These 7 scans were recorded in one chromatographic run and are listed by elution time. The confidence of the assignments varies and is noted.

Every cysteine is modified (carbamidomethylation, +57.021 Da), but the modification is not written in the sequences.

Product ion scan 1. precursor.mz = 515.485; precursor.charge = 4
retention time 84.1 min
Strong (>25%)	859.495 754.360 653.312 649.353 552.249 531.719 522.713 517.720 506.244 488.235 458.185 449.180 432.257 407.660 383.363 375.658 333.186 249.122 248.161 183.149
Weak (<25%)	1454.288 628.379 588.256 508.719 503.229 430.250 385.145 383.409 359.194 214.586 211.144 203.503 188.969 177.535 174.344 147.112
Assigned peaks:
147.112 → y1
248.161 → y2
249.122 → internal TF
359.194 → y3-H2O
407.660 → b6²⁺
449.180 → b7-H2O²⁺
458.185 → b7²⁺
488.235 → y4-H2O
506.244 → y4
522.713 → b8-H2O²⁺
531.719 → b8²⁺
552.249 → b4
588.256 → b9²⁺
653.312 → y5
754.360 → y6
Interpretation: REEHM(+15.99)DTFIETFEETK selected as M+1 - very high, 99%
PTMs: oxidation on M5 | Theoretical neutral mass: 2056.9048 Da

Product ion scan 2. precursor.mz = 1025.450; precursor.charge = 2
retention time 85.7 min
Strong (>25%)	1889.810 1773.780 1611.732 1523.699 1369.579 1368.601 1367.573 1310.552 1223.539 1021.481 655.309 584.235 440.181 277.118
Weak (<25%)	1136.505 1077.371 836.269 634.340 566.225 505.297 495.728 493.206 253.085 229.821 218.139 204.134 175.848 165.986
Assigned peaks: no assignments
Interpretation: not identified

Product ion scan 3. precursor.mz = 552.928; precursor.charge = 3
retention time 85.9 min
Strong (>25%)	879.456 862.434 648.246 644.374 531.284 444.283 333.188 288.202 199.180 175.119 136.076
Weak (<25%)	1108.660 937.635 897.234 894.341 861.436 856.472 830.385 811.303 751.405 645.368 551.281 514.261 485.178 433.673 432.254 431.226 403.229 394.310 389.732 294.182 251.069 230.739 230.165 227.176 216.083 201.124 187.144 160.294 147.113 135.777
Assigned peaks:
136.076 → Y immonium
175.119 → y1
288.202 → y2
403.229 → y3
485.178 → b4
514.261 → y4-NH3
531.284 → y4
644.374 → y5
648.246 → b5
811.303 → b6
894.341 → b7-H2O
Interpretation: D(-18.01)YSHYYTTIQDLR - moderate, 70% or DYS(-18.01)HYYTTIQDLR - very low, 15% or other - very low, 15%

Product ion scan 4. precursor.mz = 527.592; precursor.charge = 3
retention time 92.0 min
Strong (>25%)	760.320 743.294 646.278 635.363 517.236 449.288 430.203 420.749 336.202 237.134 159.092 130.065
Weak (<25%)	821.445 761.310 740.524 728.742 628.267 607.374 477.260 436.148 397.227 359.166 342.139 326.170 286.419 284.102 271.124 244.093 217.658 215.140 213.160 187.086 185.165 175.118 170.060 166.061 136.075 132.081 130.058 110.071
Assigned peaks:
110.071 → H immonium
159.092 → W immonium
175.118 → y1
185.165 → internal VL-CO
213.160 → internal VL
237.134 → b2
244.093 → internal NE
336.202 → b3
342.139 → y3-NH3
359.166 → y3
430.203 → y4
449.288 → b4
517.236 → y5
607.374 → a5
628.267 → y6-H2O
635.363 → b5
646.278 → y6
743.294 → y7-NH3
760.320 → y7
821.445 → b6
Interpretation: VHVLWWNESAD(-18.01)SR - moderate, 75% or VHVLWWNESADS(-18.01)R - very low, 15%

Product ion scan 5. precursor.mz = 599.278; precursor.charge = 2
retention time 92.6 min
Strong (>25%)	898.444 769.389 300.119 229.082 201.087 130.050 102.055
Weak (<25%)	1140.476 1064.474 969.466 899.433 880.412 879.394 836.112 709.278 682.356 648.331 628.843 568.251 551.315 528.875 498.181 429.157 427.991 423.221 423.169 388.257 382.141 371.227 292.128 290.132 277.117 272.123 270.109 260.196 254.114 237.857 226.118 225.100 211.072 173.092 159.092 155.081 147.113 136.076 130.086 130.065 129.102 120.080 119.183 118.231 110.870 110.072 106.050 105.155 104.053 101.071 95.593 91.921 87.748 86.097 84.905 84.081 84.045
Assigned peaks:
84.045 → E-H2O immonium
84.081 → K-NH3 immonium
86.097 → L/I immonium
101.071 → Q immonium
102.055 → E immonium
104.053 → M immonium
129.102 → y1-H2O
130.086 → y1-NH3
136.076 → Y immonium
147.113 → y1
201.087 → a2
211.072 → b2-H2O
229.082 → b2
260.196 → y2
272.123 → a3
292.128 → internal YQ
300.119 → b3
371.227 → y3-NH3
382.141 → internal SMY
388.257 → y3
423.169 → internal MYQ
429.157 → b4
498.181 → b5-H2O
551.315 → y4
682.356 → y5
769.389 → y6
880.412 → y7-H2O
898.444 → y7
969.466 → y8
Interpretation: (+27.99)-AEAESMYQIK - high, 85% or other - very low, 15%
PTMs: formylation on the N-terminus | Theoretical neutral mass: 1196.5383 Da

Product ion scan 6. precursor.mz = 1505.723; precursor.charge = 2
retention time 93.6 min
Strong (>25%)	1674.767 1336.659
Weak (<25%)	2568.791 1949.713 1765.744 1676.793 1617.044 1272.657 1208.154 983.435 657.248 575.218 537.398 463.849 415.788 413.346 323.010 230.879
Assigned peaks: no assignments
Interpretation: no reliable match

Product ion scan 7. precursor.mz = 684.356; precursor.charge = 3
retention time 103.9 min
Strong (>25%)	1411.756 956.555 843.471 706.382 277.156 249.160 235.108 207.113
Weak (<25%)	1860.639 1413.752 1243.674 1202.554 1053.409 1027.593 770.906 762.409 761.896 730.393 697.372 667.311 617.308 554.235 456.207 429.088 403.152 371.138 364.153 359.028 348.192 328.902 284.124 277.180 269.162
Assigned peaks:
207.113 → internal YA-CO
235.108 → internal YA
249.160 → a2
277.156 → b2
284.124 → internal PAD
348.192 → b3
364.153 → internal AYE
456.207 → internal PADTA
617.308 → y5
697.372 → y13-H2O²⁺
706.382 → y13²⁺
730.393 → y6
761.896 → y14-H2O²⁺
770.906 → y14²⁺
843.471 → y7
956.555 → y8
1027.593 → y9
1243.674 → y11
1411.756 → y13
Interpretation: LYAYEPADTALLLD(-18.01)NMKK - high, 85% or other - very low, 15%
PTMs: dehydration on D14 | Theoretical neutral mass: 2050.0445 Da

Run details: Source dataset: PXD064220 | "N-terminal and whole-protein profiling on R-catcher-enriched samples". organism=Homo sapiens. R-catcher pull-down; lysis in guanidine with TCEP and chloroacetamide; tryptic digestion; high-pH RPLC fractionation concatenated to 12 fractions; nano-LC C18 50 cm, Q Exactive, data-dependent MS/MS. Experimental condition: material: cell line lysate, R-catcher-enriched proteins; treatment: R-catcher pull-down (N-terminal arginylation binder); extract: whole-protein tryptic digest, high-pH RPLC fractionated; fraction: high-pH fraction 02. The peptides result from digestion with trypsin. The fragmentation method was HCD, and the measurements were made on Q Exactive.